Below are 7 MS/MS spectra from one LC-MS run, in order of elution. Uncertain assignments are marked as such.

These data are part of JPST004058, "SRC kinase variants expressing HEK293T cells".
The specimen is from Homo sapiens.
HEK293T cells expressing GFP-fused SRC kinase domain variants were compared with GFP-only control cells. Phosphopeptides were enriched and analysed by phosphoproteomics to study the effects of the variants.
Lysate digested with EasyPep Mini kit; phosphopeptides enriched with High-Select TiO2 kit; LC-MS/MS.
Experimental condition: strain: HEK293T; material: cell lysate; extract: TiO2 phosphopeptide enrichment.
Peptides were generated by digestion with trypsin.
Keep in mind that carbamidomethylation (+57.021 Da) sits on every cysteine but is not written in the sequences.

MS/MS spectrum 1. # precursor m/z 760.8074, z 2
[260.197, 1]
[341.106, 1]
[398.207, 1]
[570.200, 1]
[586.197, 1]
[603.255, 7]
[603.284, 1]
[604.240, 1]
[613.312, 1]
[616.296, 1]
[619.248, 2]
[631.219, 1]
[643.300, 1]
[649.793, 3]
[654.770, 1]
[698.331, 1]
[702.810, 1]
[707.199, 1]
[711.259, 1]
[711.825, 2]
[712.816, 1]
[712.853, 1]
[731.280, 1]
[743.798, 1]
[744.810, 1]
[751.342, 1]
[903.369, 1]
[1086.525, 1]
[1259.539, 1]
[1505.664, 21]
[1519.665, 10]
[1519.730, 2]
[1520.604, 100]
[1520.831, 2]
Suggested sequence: MRAEDGENY(+79.97)DIK [very likely, 90%]
Stretches of unproven order: M1-D5, G6-N8, Y9-D10, I11-K12
Ions assigned: 260.197 y2 +IK, 603.255 b5, 903.369 b8 +GEN, 631.219 b10²⁺ +Y(+79.97)D, 711.825 prec-H3PO4²⁺, 1520.604 prec

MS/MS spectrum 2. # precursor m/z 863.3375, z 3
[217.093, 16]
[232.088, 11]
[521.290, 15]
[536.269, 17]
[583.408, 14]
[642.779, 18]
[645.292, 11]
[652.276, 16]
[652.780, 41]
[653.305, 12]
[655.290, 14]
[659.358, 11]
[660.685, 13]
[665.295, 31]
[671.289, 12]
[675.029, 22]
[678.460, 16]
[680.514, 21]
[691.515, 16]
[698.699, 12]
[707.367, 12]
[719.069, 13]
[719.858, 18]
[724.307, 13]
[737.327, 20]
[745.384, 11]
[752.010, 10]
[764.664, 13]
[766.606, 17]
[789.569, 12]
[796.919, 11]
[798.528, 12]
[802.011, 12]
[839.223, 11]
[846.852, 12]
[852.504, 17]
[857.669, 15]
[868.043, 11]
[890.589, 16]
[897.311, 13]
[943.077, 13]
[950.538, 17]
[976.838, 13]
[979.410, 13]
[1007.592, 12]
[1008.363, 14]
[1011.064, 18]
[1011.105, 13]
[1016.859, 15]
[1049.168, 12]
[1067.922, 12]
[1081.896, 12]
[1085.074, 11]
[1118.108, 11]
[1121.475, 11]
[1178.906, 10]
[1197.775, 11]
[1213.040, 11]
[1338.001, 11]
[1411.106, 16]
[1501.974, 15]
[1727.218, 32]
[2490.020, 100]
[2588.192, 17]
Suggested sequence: FDALKDDDSGDHDQNEENS(+79.97)TQK [long shot, 25%]; alternatively FDALKDDDS(+79.97)GDHDQNEENSTQK [long shot, 20%]; alternatively FDALKDDDSGDHDQNEENST(+79.97)QK [long shot, 15%]
Positional isomers that this scan does not fully resolve.
Ions assigned for the leading candidate: 857.669 prec-NH3³⁺

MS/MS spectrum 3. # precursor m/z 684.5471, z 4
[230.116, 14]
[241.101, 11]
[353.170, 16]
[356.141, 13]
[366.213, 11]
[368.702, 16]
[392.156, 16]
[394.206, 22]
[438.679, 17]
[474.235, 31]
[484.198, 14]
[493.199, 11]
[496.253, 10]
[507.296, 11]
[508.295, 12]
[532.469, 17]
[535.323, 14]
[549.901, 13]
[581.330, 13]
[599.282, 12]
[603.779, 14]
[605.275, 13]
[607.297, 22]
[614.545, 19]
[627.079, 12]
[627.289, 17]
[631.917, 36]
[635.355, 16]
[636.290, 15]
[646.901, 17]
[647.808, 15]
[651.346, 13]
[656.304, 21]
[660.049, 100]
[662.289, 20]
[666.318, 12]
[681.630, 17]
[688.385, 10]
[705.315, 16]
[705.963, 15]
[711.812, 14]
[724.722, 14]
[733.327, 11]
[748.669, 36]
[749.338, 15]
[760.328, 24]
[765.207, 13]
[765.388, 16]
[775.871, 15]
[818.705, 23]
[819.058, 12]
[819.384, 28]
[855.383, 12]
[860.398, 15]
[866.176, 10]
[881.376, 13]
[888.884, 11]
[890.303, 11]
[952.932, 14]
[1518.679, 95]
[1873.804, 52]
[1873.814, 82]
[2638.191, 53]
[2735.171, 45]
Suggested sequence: GGS(+79.97)PIIQEPEEPSEHREESS(+79.97)PRK [toss-up, 60%]; alternatively GGS(+79.97)PIIQEPEEPSEHREES(+79.97)SPRK [long shot, 25%]; alternatively GGS(+79.97)PIIQEPEEPS(+79.97)EHREESSPRK [long shot, 5%]
Positional isomers that this scan does not fully resolve.
Ions assigned for the leading candidate: 1518.679 y12, 549.901 y13³⁺ +E, 888.884 y14²⁺ +E, 1873.804 y15 +P, 748.669 y18³⁺ +IQE, 818.705 y20³⁺ +PI, 605.275 b6, 733.327 b7 +Q, 636.290 y5-H2O, 952.932 y16-H3PO4²⁺, 394.206 b5-H3PO4, 507.296 b6-H3PO4, 635.355 b7-H3PO4, 660.049 prec-H3PO4⁴⁺, 2735.171 prec, 581.330 int(PIIQE), 607.297 int(PSEHR)

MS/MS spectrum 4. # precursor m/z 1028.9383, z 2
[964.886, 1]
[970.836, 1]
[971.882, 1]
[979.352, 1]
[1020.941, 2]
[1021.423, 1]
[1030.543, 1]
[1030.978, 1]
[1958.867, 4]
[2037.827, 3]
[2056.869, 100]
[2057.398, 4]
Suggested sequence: NHSDSSTSESEVSSVS(+79.97)PLK [long shot, 25%]; alternatively NHSDSSTSES(+79.97)EVSSVSPLK [long shot, 5%]; alternatively NHSDSSTSESEVSS(+79.97)VSPLK [long shot, 5%]; alternatively NHSDSSTSESEVS(+79.97)SVSPLK [long shot, 5%]
Positional isomers that this scan does not fully resolve.
Ions assigned for the leading candidate: 2056.869 prec

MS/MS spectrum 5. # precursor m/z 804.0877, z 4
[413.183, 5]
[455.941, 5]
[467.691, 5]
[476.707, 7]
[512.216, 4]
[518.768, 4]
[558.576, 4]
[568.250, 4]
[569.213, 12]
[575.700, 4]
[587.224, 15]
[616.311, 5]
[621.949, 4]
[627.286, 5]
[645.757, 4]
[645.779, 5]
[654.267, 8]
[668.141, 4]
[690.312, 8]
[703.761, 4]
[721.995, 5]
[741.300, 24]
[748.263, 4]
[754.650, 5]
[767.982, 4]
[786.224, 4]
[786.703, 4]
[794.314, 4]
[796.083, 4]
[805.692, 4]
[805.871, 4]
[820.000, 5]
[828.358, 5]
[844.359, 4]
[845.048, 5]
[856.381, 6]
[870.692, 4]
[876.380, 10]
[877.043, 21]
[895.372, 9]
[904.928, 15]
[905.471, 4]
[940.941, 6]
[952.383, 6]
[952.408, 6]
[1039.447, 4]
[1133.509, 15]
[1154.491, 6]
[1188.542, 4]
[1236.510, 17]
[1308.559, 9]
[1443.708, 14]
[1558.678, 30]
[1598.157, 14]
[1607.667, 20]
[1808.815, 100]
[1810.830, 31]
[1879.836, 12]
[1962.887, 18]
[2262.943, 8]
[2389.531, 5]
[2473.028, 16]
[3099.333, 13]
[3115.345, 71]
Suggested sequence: SHMSGSPGPGGS(+79.97)NTAPST(+79.97)PVIGGSDKPGMEEK [toss-up, 45%]; alternatively SHMSGSPGPGGS(+79.97)NTAPS(+79.97)TPVIGGSDKPGMEEK [long shot, 15%]; alternatively SHMSGSPGPGGSNT(+79.97)APST(+79.97)PVIGGSDKPGMEEK [long shot, 15%]; alternatively SHMSGSPGPGGSNT(+79.97)APS(+79.97)TPVIGGSDKPGMEEK [long shot, 5%]
Positional isomers that this scan does not fully resolve.
Ions assigned for the leading candidate: 690.312 y6, 1443.708 y14, 856.381 y16²⁺ +ST(+79.97), 1808.815 y17 +P, 1879.836 y18 +A, 627.286 y18³⁺, 754.650 y21³⁺ +S(+79.97)NT, 2473.028 y24 +PGG, 876.380 y26³⁺ +PG, 587.224 b6, 741.300 b8 +PG, 895.372 b10 +PG, 952.383 b11 +G, 476.707 b11²⁺, 1962.887 y19-H2O, 1039.447 y20-NH3²⁺, 569.213 b6-H2O, 467.691 b11-H2O²⁺, 1236.510 b14-H3PO4, 654.267 b15-H3PO4²⁺

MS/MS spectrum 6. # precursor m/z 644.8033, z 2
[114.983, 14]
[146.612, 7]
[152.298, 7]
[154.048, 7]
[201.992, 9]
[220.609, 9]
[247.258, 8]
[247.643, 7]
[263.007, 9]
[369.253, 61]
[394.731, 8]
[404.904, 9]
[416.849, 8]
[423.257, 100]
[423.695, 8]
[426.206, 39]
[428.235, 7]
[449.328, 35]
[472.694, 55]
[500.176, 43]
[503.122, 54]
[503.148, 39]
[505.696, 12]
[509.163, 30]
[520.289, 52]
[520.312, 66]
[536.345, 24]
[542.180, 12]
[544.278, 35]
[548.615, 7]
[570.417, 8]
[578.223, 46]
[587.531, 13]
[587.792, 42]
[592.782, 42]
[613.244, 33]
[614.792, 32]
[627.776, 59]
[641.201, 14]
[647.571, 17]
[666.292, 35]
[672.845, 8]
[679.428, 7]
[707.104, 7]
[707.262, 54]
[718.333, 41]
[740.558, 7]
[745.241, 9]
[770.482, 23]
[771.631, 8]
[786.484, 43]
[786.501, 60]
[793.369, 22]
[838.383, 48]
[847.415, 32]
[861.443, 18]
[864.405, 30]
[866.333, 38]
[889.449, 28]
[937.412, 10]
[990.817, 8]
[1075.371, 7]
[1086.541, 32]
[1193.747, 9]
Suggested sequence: DSGY(+79.97)LHLLYK [very likely, 90%]
Stretches of unproven order: D1-S2, G3-Y4, L5-H6, L8-K10
Ions assigned: 423.257 y3 +LYK, 536.345 y4 +L, 786.484 y6 +LH, 1086.541 y8 +GY(+79.97), 503.122 b4, 866.333 b7 +LHL

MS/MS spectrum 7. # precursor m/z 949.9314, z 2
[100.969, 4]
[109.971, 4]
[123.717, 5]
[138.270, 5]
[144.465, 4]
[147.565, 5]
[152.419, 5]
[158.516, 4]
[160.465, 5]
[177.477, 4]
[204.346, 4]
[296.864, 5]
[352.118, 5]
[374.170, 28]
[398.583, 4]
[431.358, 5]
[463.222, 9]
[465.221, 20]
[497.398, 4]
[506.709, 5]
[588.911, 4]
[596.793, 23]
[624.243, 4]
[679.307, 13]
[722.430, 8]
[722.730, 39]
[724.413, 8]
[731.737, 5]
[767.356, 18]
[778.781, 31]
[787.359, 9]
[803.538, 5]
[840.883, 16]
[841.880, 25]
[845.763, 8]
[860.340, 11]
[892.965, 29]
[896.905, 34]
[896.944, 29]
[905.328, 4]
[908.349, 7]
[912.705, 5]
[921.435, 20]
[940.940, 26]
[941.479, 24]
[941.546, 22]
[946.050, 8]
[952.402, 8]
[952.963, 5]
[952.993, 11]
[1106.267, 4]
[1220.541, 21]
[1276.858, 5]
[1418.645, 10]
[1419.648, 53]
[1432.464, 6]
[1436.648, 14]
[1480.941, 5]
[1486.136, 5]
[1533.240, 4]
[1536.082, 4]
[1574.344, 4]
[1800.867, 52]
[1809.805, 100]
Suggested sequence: AQTGPLRSS(+79.97)LEESPFEA [toss-up, 40%]; alternatively AQTGPLRSSLEES(+79.97)PFEA [long shot, 25%]; alternatively AQTGPLRS(+79.97)SLEESPFEA [long shot, 20%]
Positional isomers that this scan does not fully resolve.
Ions assigned for the leading candidate: 463.222 y4, 679.307 y6 +ES, 921.435 y8 +LE, 724.413 b7, 1436.648 b13, 767.356 b14²⁺ +P, 840.883 b15²⁺ +F, 1809.805 b16 +E, 841.880 y15-NH3²⁺, 1418.645 b13-H2O, 1419.648 b13-NH3, 896.905 b16-NH3²⁺, 940.940 prec-H2O²⁺, 374.170 int(PFE)